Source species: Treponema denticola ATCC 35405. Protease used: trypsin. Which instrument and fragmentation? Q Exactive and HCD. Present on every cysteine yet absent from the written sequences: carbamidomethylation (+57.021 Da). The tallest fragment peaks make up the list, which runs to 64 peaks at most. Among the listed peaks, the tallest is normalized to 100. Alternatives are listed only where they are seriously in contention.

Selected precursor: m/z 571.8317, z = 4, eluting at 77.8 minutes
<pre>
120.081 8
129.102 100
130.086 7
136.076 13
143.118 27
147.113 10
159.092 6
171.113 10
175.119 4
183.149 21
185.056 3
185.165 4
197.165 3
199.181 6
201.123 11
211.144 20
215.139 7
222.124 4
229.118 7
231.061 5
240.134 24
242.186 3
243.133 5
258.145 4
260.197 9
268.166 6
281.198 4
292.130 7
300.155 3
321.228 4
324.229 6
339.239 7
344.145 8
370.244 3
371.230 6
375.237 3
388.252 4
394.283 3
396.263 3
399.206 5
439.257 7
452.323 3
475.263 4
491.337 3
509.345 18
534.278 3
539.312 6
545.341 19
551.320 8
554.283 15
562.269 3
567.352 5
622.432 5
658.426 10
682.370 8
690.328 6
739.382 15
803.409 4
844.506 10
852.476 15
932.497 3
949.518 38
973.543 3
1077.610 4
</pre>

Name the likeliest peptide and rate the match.
GLKPLIDDIIEKPLGMYQLK
Probability correct: 0.99

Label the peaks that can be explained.
y1-H2O: 129.10
y1-NH3: 130.09
imm. Y: 136.08
a2: 143.12
y1: 147.11
b2: 171.11
y2-H2O: 242.19
y2: 260.20
internal PLG: 268.17
b3-H2O: 281.20
internal PLI: 324.23
internal LKP: 339.24
internal IDD: 344.15
y3-H2O: 370.24
y3-NH3: 371.23
y3: 388.25
b4: 396.26
internal PLGM: 399.21
internal PLID: 439.26
internal LKPL: 452.32
y8 2+: 475.26
b5-H2O: 491.34
b5: 509.35
y9 2+: 539.31
y4: 551.32
internal PLIDD: 554.28
internal PLGMY: 562.27
b6: 622.43
internal PLGMYQ: 690.33
y6: 739.38
b8: 852.48
y8-NH3: 932.50
y8: 949.52
y9: 1077.61

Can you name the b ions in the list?
b2, b4, b5, b6 and b8.

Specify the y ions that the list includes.
y1, y2, y3, y4, y6, y8 and y9.